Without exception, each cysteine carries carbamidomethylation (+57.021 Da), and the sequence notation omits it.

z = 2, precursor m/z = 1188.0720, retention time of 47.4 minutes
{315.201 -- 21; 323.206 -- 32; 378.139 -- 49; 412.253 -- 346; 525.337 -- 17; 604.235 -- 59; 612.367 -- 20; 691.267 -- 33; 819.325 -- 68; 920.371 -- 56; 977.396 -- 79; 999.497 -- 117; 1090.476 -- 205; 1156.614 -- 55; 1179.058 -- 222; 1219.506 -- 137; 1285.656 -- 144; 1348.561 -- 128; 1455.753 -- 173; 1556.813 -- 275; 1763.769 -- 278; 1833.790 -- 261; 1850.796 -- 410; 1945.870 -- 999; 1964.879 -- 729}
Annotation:
  315.201 y3
  323.206 int. PPK
  378.139 b3
  412.253 y4
  525.337 y5
  604.235 b5
  612.367 y6
  691.267 b6
  819.325 b7
  920.371 b8
  977.396 b9
  999.497 y19++
  1090.476 b10
  1156.614 y11
  1179.058 precursor-H2O++
  1219.506 b11
  1285.656 y12
  1348.561 b12
  1455.753 y14
  1556.813 y15
  1763.769 b16
  1833.790 b17-NH3
  1850.796 b17
  1945.870 b18-H2O
Proposed peptide: (-17.03)-QEHPESQTGIEESTNLSLPPKA
Chance of being right: 0.99
Alternative assignments: none
Modified residues: cyclisation to pyroglutamate on the N-terminus
Precursor error: +0.3 ppm
Bonds covered: 13 of 21
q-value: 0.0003
Protein match: Nucleic acid binding protein (LOC102601596, M1CKN2)
Protein positions: 319-340
Stretches of unproven order: Q1-H3, P4-E5, S13-L16, P20-A22

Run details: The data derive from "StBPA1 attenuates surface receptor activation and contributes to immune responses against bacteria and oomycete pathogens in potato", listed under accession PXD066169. Sample source (organism): Solanum tuberosum. Sample conditions: material: recombinant protein (GST-StBPA) in vitro kinase reaction; treatment: MBP-StBAK1 kinase domain. Cleaved with trypsin. Spectrometer: Q Exactive.